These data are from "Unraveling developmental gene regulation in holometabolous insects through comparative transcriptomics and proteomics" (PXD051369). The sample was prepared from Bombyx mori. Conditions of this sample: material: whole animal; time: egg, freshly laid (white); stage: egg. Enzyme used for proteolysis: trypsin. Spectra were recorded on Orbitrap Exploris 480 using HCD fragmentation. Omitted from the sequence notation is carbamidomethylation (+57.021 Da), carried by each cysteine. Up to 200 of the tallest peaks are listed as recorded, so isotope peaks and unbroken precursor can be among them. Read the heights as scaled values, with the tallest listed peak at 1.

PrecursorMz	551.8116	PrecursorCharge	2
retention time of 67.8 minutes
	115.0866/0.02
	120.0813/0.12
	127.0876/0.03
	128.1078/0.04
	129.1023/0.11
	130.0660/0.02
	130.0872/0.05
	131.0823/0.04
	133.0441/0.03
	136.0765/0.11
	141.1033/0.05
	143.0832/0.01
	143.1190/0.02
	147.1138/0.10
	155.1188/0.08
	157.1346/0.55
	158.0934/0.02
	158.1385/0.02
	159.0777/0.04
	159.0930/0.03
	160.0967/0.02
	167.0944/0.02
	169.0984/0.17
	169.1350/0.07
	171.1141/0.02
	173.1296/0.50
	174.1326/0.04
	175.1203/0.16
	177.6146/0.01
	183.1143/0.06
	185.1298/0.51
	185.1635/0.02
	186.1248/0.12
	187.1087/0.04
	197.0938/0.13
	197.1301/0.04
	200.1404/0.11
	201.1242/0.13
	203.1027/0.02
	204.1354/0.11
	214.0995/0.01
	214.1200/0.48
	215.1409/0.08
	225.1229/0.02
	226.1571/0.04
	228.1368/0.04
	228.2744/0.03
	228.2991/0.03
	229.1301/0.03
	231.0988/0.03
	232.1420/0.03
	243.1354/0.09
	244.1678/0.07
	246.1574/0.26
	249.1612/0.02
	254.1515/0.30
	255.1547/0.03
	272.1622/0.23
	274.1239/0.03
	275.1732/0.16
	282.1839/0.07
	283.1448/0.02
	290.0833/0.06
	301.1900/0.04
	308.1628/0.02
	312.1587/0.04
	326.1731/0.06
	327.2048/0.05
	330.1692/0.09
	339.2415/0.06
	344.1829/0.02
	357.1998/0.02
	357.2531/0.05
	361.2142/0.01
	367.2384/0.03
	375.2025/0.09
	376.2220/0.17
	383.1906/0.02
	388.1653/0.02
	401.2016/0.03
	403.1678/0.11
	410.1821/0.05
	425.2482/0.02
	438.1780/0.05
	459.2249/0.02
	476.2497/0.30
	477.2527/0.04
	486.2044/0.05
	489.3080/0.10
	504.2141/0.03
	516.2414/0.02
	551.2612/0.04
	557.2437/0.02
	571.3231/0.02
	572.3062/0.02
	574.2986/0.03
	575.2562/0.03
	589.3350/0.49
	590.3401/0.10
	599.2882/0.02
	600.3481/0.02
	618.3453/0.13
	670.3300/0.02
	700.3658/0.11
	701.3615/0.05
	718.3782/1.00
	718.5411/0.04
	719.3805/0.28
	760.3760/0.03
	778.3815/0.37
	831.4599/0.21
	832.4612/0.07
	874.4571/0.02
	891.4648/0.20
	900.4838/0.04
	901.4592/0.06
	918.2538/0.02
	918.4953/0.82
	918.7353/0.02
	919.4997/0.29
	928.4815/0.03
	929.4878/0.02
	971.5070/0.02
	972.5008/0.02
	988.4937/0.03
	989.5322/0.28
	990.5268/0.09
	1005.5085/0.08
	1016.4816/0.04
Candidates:
1) LASIELTEAR (secure, 99%)
Modified residues: none
Chemical formula: C47H83N13O17
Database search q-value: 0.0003
From protein: Vanin C-terminal domain-containing protein (A0A8R2M9T4)
Organism: Bombyx mori
Explained peaks: 175.1203 is y1; 246.1574 is y2; 375.2025 is y3; 476.2497 is y4; 589.3350 is y5; 718.3782 is y6; 831.4599 is y7; 918.4953 is y8; 989.5322 is y9; 185.1298 is b2; 272.1622 is b3; 158.0934 is y1-NH3; 229.1301 is y2-NH3; 459.2249 is y4-NH3; 571.3231 is y5-H2O; 572.3062 is y5-NH3; 700.3658 is y6-H2O; 900.4838 is y8-H2O; 254.1515 is b3-H2O; 367.2384 is b4-H2O; 157.1346 is a2; 244.1678 is a3; 131.0823 is int. AS-CO; 159.0777 is int. AS; 173.1296 is int. SI-CO; 183.1143 is int. SI-H2O; 197.1301 is int. LT-H2O; 201.1242 is int. SI; 203.1027 is int. TE-CO; 215.1409 is int. LT; 225.1229 is int. IE-H2O; 231.0988 is int. TE; 243.1354 is int. IE; 312.1587 is int. SIE-H2O; 326.1731 is int. ELT-H2O; 330.1692 is int. SIE; 344.1829 is int. ELT; 158.1385 is a2 M+1; 174.1326 is int. SI-CO M+1; 255.1547 is b3-H2O M+1; 477.2527 is y4 M+1; 590.3401 is y5 M+1; 719.3805 is y6 M+1; 832.4612 is y7 M+1; 919.4997 is y8 M+1; 990.5268 is y9 M+1
Apparently also in the isolation window: VNICELTAGK/2 at m/z 552.79, with 147.1138 is y1; 204.1354 is y2; 214.1200 is b2; 275.1732 is y3; 327.2048 is b3; 376.2220 is y4; 489.3080 is y5; 618.3453 is y6; 778.3815 is y7; 891.4648 is y8; 1005.5085 is y9